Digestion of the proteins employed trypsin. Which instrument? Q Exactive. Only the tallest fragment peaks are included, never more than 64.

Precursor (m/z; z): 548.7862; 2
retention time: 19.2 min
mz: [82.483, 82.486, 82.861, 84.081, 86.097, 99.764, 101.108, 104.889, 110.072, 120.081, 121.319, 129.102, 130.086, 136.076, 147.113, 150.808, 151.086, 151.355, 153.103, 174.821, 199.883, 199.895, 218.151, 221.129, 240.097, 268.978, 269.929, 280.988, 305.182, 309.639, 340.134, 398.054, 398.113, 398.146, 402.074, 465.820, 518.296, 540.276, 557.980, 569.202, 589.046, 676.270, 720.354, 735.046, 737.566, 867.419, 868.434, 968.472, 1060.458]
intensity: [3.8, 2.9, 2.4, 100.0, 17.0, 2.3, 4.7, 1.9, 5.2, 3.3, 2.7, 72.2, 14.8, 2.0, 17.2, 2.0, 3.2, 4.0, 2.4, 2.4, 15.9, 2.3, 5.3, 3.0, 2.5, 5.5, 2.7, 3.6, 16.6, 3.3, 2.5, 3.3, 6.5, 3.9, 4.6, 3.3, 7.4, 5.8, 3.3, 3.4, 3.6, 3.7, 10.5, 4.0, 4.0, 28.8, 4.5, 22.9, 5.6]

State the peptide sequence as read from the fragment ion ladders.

From precursor m/z 548.7862 and charge 2+, the neutral mass comes to 1095.558 Da.

y ladder, starting at 19.018 for water plus a proton, read from the C-terminus:
y1 147.113: +128.095 = K
y2 218.151: +71.038 = A
y3 305.182: +87.031 = S
y5 518.296: +213.114 = possibly G + R, or N + V
y7 720.354: +202.058 = possibly A + M, or D + S
y8 867.419: +147.065 = F
y9 968.472: +101.053 = T
From the end of the y ladder to the whole peptide (MH+): 128.09 = K

Reading, N- to C-terminus: KTF<202.058><213.114>SAK (unresolved stretches are given as masses).

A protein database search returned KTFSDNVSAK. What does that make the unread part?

SD accounts for the 202.058 gap (calc. 202.059).
NV accounts for the 213.114 gap (calc. 213.111).
The whole peptide comes to 1095.556 Da, against 1095.558 measured.

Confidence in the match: 99%
Labelled peaks:
- 84.081: imm. K-NH3
- 129.102: y1-H2O
- 867.419: y8
- 968.472: y9
- 147.113: y1
- 305.182: y3
- 130.086: y1-NH3
- 720.354: y7
- 518.296: y5
- 540.276: precursor-NH3++
- 218.151: y2
- 101.108: a1
- 120.081: imm. F